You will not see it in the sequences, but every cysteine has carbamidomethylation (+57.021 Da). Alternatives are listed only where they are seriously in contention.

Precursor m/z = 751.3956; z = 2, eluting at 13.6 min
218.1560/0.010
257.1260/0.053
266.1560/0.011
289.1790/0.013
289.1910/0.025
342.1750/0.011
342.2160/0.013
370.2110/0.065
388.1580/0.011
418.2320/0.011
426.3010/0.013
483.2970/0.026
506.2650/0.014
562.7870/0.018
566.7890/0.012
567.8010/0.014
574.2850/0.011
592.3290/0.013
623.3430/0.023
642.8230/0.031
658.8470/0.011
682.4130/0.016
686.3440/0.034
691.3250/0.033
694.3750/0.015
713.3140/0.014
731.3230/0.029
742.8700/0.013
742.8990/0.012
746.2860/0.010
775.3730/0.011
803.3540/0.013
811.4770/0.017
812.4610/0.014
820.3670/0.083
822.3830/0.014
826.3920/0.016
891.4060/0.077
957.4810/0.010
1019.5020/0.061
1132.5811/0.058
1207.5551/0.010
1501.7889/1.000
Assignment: NAAIIKAEGESEAAK
Est. probability: 99%
Error: -1.2 ppm; Intensity explained: 84%; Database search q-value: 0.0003; Protein: Prohibitin (CHLRE_12g519350v5, A8J633); Organism: Chlamydomonas reinhardtii; Order taken from the database: G9-S11, A14-K15
Explained peaks: 289.1910 is y3+, 418.2320 is y4+, 691.3250 is y7+, 820.3670 is y8+, 891.4060 is y9+, 1019.5020 is y10+, 1132.5811 is y11+, 566.7890 is y11++, 623.3430 is y12++, 658.8470 is y13++, 694.3750 is y14++, 257.1260 is b3+, 370.2110 is b4+, 483.2970 is b5+, 682.4130 is b7+, 811.4770 is b8+, 642.8230 is b13++, 803.3540 is y8-NH3+, 342.2160 is a4+, 742.8700 is p-NH3++, 1501.7889 is p+

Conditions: This sample is of Chlamydomonas reinhardtii origin. Sample conditions: material: purified mitochondria; extract: immunoprecipitation eluate. The peptides come from proteins digested with trypsin. The measurements were made on Q Exactive.